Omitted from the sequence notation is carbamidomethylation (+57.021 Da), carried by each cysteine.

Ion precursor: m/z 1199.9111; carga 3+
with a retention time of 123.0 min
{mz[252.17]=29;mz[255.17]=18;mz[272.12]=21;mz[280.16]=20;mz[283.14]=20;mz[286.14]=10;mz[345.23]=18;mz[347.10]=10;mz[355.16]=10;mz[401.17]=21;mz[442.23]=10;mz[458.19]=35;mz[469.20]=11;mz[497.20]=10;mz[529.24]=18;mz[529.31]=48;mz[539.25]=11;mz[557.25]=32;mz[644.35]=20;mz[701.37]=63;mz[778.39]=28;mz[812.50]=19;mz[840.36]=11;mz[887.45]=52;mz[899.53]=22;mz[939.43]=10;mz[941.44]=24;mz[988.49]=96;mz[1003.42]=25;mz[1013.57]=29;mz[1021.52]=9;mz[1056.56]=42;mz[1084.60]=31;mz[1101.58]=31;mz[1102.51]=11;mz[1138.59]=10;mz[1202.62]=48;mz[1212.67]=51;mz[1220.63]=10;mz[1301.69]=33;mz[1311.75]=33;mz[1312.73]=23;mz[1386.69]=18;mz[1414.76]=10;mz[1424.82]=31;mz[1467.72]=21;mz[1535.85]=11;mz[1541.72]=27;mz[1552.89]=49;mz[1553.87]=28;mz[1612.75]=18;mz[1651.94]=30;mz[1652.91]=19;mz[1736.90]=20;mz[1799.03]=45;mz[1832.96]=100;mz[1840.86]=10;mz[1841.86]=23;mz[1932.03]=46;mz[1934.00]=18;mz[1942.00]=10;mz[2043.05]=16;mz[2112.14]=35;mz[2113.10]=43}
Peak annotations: no ion series assigned
Candidate: not identified
Precursor neutral mass: 3596.711 Da

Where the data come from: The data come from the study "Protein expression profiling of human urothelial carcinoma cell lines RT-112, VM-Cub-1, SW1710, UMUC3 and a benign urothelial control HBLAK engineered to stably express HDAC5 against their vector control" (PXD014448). The sample was prepared from Homo sapiens. Experimental condition: strain: HBLAK; material: cultured cells; genotype: empty vector control; health: benign urothelial; medium: CnT-Prime epithelial culture medium. enzyme=trypsin. Peptides were fragmented with HCD and the spectra were recorded on Q Exactive.